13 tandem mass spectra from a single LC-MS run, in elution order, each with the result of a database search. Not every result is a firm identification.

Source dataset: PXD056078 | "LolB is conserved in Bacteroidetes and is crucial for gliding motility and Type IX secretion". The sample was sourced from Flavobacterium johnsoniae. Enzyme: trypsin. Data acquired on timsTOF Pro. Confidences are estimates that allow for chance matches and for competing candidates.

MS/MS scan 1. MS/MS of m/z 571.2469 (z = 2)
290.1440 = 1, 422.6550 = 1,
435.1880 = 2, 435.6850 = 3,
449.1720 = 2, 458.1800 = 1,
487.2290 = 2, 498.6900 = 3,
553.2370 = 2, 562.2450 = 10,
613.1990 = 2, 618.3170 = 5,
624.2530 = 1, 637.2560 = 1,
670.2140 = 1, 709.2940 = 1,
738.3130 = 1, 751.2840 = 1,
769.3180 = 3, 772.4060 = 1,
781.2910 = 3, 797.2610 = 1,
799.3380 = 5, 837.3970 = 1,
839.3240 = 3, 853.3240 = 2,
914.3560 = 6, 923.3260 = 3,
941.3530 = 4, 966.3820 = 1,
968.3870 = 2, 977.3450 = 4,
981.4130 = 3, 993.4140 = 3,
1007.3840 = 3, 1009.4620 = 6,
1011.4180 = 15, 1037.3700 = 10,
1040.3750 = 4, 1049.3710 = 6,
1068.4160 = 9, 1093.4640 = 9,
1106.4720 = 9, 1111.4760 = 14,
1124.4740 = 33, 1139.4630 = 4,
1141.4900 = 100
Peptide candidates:
1. INDKLSQDR, carrying an iron(III) ion in place of three protons (+52.911 Da) at an undetermined site (prob. 40%)
Assignments: y2 290.14; y5 618.32; y7 914.36; b5 637.26; y4-18 487.23; y7-17^2+ 449.17; p-18^2+ 562.25

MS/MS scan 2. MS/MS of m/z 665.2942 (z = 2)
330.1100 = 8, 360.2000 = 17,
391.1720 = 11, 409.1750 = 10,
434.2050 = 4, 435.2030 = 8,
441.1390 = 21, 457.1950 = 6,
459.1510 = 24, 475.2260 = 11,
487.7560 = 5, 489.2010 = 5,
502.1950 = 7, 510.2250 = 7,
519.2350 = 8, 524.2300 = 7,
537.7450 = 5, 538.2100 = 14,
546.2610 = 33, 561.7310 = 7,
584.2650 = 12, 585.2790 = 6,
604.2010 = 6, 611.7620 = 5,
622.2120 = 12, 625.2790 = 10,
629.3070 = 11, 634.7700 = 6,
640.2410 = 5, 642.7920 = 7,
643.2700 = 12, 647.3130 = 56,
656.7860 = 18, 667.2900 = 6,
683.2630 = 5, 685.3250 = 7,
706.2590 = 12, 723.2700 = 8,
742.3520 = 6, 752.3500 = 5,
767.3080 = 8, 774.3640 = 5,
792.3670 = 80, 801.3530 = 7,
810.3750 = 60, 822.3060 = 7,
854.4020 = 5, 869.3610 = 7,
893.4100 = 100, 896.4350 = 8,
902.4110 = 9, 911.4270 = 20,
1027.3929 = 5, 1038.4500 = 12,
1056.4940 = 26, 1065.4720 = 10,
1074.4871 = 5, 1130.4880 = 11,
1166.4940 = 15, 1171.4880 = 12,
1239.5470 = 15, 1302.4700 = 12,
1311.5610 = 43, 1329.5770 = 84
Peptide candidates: unidentified

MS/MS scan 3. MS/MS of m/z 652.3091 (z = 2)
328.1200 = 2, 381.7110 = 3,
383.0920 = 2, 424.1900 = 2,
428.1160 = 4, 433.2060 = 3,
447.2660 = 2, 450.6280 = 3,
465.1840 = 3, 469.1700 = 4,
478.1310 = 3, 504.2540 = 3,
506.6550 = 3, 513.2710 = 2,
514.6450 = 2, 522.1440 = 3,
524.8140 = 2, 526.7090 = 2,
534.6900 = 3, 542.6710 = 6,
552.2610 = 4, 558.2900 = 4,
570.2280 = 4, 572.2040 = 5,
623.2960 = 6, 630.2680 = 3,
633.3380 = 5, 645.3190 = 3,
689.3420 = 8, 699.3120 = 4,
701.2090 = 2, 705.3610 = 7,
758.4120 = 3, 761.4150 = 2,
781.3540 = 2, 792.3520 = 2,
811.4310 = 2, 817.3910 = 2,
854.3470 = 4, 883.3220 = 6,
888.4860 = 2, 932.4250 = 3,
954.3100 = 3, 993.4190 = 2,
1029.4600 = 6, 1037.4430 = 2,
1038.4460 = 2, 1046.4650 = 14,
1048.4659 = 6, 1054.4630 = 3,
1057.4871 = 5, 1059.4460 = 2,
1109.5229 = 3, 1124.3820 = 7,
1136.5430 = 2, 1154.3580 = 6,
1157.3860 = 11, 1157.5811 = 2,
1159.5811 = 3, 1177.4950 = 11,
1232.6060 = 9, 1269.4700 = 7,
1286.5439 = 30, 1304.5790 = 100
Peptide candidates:
1. SGINDQTHFER (prob. 70%)
Assignments: y5 689.34; y6 817.39; y7 932.43; y8 1046.47

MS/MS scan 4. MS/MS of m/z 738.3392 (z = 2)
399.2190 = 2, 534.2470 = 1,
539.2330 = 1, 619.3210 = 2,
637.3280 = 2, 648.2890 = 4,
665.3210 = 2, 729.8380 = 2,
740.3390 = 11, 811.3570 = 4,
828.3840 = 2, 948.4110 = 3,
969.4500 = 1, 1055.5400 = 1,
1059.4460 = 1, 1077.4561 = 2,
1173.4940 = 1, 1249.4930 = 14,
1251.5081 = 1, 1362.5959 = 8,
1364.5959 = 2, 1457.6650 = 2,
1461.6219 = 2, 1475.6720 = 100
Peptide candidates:
1. ILGDEHYNC[Carbamidomethyl]AQR (prob. 99%)
Precursor mass error: +1.0 ppm
Residues the ladder does not order: G3-D4, C9-A10, Q11-R12
Assignments: y4 534.25; y5 648.29; y6 811.36; y7 948.41; y8 1077.46; y8^2+ 539.23; y10 1249.49; y11 1362.60; b4 399.22; b6 665.32; b7 828.38; b10 1173.49; y8-18 1059.45; a6 637.33; p-17^2+ 729.84; p 1475.67

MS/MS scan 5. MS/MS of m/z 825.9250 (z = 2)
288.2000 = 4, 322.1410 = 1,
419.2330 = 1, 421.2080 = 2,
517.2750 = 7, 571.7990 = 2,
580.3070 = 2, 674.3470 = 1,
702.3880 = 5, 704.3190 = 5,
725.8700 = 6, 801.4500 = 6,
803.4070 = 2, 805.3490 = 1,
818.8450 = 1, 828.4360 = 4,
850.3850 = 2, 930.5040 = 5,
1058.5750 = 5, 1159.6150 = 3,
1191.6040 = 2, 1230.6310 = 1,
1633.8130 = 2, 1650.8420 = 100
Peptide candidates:
1. SLGYATQEVK[Carbamidomethyl]GGDLR (prob. 75%)
Assignments: y2 288.20; y5 517.28; y6 702.39; y7 801.45; y8 930.50; y9 1058.58; y10 1159.62; y10^2+ 580.31; y11 1230.63; y13^2+ 725.87; b4 421.21; b8 850.39; b11 1191.60; y10-17^2+ 571.80; b7-17 704.32; p 1650.84

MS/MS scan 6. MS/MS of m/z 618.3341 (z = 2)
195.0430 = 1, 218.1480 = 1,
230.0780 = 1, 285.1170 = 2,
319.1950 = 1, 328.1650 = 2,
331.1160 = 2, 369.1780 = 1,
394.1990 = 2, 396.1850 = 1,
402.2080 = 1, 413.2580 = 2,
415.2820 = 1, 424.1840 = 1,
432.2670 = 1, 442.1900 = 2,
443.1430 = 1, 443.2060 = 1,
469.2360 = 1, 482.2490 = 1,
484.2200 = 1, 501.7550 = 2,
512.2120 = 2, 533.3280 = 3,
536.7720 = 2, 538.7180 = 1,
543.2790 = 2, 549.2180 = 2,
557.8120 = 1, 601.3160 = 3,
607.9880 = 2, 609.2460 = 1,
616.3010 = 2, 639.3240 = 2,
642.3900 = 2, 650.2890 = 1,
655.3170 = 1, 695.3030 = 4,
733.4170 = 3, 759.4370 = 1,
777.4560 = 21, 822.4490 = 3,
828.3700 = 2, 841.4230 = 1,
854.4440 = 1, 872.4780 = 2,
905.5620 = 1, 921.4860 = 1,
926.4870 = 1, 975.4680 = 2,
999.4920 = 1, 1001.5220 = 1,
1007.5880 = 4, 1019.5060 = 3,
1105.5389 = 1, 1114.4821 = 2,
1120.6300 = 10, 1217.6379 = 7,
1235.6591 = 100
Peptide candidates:
1. DNTKPFTITAK (prob. 70%)
2. DNTKPFTLTAK (prob. 30%)
Mass alone cannot separate the I and L versions.
Assignments for the leading candidate: y2 218.15; y3 319.20; y5 533.33; y7 777.46; y8 905.56; y10 1120.63; b2 230.08; y7-18 759.44; b4-17 442.19; b10-17^2+ 536.77; p 1235.66

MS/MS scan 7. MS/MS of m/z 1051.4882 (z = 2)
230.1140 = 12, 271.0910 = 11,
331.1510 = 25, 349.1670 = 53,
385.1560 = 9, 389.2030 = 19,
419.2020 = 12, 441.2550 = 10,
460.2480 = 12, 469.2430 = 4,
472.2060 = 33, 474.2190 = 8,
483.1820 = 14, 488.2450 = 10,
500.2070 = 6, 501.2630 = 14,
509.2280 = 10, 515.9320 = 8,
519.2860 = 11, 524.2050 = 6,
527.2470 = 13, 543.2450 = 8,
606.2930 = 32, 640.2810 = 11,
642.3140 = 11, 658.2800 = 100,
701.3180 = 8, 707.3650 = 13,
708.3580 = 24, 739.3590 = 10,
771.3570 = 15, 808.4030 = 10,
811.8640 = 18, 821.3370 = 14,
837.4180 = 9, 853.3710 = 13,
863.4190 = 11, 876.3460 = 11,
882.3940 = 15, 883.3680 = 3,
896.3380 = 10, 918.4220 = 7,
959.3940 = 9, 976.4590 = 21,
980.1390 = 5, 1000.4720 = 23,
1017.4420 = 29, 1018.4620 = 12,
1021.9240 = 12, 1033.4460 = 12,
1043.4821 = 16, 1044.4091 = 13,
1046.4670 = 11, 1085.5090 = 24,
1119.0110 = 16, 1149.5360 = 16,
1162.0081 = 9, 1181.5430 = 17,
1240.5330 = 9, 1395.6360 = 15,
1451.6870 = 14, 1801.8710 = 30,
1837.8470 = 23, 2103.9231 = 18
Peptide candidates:
1. TGAGNAADPYVYNTTSGITQT (prob. 90%)
Precursor mass error: +0.9 ppm
Residues the ladder does not order: T1-A3, G4-A6, P9-V11, Y12-N13, T15-S16, G17-I18, T19-T21
Assignments: y3 349.17; y5 519.29; y7 707.37; y8 808.40; y10 1085.51; b3 230.11; b6 472.21; b7 543.25; b8 658.28; b14 1395.64; y5-18 501.26; b8-18 640.28; b19-17 1837.85

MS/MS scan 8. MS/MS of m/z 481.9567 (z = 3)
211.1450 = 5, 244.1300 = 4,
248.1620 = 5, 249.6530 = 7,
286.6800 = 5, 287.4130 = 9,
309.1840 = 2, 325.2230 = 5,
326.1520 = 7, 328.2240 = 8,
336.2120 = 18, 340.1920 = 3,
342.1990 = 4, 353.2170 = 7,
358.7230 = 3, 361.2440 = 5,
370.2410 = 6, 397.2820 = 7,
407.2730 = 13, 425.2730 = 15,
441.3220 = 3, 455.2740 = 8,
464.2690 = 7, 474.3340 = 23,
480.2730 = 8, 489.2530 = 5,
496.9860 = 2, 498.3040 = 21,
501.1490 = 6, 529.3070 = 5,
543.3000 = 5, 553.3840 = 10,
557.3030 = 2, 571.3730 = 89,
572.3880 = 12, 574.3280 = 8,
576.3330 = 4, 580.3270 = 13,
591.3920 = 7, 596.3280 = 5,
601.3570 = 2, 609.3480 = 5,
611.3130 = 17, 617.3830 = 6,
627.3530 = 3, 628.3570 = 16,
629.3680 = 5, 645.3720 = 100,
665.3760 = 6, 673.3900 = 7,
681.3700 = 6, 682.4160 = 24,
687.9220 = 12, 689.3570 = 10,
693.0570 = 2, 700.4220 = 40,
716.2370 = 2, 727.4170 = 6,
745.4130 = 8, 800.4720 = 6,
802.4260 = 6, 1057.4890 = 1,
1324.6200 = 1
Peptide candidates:
1. [Carbamidomethyl]-ALKQFVEPLITK (prob. 45%)
2. ALK[Carbamidomethyl]QFVEPLITK (prob. 30%)
Localization is not certain.
Assignments for the leading candidate: y2 248.16; y3 361.24; y4 474.33; y5 571.37; y6 700.42; b3 370.24; b4 498.30; b4^2+ 249.65; b5 645.37; y6-18 682.42; y6-17^2+ 342.20; y9-17^2+ 529.31; b3-17 353.22; b5-18 627.35; b5-17 628.36; b6-17 727.42; internal PL 211.15; internal LIT 328.22; internal PLIT 425.27

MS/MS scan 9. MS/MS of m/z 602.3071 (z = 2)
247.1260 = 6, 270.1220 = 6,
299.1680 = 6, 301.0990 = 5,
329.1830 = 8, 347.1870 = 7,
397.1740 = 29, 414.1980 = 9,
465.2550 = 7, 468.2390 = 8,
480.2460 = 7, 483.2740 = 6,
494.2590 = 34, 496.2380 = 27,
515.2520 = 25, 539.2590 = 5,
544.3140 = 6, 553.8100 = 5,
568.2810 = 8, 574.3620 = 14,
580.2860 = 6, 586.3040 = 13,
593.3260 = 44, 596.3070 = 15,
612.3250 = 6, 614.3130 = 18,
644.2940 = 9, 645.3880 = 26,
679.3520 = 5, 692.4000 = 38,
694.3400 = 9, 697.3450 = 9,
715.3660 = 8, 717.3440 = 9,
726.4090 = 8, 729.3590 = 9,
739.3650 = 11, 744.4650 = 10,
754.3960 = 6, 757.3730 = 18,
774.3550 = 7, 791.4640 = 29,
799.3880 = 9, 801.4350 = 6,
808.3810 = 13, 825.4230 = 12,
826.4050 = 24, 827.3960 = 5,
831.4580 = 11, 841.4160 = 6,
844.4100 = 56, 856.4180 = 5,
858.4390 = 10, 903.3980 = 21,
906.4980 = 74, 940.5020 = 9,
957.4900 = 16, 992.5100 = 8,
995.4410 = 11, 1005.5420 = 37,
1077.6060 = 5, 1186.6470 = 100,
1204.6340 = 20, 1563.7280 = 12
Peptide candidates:
1. TVGAGQ[Deamidated]VTEIVE (prob. 95%)
Precursor mass error: -2.8 ppm
Residues the ladder does not order: T1-A4, G5-Q6, V11-E12
Assignments: y2 247.13; b4 329.18; b6 515.25; b7 614.31; b8 715.37; b9 844.41; b10 957.49; b7-18 596.31; b8-18 697.35; b9-18 826.41

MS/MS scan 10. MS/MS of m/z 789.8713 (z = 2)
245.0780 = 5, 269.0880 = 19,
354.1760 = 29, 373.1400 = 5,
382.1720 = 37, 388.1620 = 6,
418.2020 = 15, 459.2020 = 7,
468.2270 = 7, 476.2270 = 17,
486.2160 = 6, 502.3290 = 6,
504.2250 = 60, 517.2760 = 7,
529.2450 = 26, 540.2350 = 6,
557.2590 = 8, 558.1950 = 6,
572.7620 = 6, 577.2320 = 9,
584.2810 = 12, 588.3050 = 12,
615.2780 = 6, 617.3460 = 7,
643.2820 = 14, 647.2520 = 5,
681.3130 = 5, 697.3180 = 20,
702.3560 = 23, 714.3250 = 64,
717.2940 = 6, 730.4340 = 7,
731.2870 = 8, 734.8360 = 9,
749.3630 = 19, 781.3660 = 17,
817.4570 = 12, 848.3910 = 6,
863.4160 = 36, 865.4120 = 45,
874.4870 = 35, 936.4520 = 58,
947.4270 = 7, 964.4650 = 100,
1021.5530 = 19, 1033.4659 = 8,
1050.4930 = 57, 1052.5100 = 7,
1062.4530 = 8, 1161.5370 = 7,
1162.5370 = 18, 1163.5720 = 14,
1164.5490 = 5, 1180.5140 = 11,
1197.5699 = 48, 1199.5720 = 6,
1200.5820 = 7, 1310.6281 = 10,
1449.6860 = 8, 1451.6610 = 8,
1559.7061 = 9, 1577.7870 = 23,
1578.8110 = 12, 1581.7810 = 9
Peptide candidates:
1. N[Ammonia-loss]NGIFNAYNAVENR (prob. 35%)
2. NN[Ammonia-loss]GIFNAYNAVENR (prob. 35%)
Localization is not certain.
Assignments for the leading candidate: y3 418.20; y4 517.28; y5 588.31; y6 702.36; y7 865.41; y8 936.45; y9 1050.49; y10 1197.57; y11 1310.63; b3 269.09; b4 382.17; b5 529.25; b6 643.28; b7 714.33; b10 1062.45; b11 1161.54; y7-17 848.39; y9-17 1033.47; a4 354.18; p-17^2+ 781.37

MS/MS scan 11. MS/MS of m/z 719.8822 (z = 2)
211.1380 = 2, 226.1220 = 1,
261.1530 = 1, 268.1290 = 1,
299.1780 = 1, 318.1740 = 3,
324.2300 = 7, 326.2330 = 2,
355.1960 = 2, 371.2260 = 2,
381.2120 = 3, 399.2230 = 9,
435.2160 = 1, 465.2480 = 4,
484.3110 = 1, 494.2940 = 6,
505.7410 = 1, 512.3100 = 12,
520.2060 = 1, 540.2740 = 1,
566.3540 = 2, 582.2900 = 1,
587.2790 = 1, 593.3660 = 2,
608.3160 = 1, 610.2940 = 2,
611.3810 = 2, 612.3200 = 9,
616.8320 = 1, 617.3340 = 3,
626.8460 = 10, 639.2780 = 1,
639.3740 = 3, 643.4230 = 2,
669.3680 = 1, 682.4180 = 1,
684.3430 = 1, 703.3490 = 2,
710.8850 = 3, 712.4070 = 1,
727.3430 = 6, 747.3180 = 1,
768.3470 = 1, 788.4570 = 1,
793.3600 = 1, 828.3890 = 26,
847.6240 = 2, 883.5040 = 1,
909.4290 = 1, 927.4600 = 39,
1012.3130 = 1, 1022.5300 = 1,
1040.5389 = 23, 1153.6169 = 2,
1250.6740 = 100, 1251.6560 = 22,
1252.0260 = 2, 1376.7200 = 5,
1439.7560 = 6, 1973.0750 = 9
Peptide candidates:
1. TSPLIVTDFFGNK (prob. 99%)
Precursor mass error: -0.4 ppm
Residues the ladder does not order: N12-K13
Assignments: y2 261.15; y3 318.17; y4 465.25; y5 612.32; y6 727.34; y7 828.39; y8 927.46; y9 1040.54; y10 1153.62; y11 1250.67; y12^2+ 669.37; b4 399.22; b5 512.31; b6 611.38; y8-18 909.43; y9-18 1022.53; y11-18^2+ 616.83; y11-17^2+ 617.33; b3-18 268.13; b4-18 381.21; b5-18 494.29; b6-18 593.37; a5 484.31; p-18^2+ 710.89; internal PLI 324.23; internal PLIVTD 639.37

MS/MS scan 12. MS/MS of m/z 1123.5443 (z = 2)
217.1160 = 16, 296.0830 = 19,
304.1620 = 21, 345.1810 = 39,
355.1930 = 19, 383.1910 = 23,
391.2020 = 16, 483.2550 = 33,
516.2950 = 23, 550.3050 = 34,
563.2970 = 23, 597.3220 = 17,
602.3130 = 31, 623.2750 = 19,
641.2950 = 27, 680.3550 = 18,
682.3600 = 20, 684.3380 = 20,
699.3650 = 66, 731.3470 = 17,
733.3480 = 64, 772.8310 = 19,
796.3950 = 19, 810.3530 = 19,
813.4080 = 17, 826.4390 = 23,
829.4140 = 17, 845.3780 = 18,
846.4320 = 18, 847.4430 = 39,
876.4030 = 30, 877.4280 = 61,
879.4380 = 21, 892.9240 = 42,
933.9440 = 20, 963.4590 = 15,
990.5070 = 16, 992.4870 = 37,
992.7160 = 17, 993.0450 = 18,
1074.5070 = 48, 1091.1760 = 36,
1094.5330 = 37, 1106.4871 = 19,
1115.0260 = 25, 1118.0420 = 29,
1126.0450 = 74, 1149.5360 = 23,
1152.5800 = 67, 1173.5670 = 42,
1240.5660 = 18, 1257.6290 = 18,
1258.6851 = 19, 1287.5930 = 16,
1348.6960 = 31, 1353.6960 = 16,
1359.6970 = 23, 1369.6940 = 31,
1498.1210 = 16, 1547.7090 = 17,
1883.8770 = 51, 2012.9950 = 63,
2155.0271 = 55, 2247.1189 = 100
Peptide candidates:
1. INYGIDGLYYNFNPGTVQPT (prob. 90%)
Precursor mass error: +2.2 ppm
Residues the ladder does not order: I1-G7, Y9-F12, G15-Q18, P19-T20
Assignments: y2 217.12; y6 602.31; y7 699.37; y8 813.41; b7 733.35; b8 846.43; b13 1547.71; b8-17 829.41; b17-18 1883.88; p-17^2+ 1115.03; internal PGTVQ 483.26

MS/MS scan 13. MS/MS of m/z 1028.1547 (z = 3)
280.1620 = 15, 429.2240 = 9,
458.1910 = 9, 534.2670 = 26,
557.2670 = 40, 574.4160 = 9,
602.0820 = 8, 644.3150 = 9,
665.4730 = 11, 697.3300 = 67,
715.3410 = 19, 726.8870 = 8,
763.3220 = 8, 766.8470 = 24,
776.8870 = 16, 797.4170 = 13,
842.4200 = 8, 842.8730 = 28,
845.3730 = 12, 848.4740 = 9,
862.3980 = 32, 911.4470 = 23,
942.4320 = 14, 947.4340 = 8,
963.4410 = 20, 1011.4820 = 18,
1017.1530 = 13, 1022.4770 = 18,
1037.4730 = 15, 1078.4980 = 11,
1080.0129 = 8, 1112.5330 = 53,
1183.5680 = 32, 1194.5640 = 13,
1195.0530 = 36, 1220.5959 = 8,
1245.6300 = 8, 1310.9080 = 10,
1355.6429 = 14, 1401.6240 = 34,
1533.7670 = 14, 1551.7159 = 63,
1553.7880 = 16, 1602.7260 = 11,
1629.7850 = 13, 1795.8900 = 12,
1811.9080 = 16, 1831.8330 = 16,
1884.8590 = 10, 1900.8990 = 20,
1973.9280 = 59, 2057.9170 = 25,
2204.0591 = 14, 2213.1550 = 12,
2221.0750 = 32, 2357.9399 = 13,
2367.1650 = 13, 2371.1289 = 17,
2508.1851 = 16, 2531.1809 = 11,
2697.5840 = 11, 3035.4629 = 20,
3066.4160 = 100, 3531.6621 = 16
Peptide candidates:
1. SMMDERLNYM[Oxidation]IQQVGDINKVVEYYK (prob. 15%)
2. DIQEVEKILAADAHGSHGSAHGESAEASHK isolated at M+1 (prob. 10%)
The evidence is split between these peptides.
Assignments for the leading candidate: b7-18 845.37; p-17^3+ 1022.48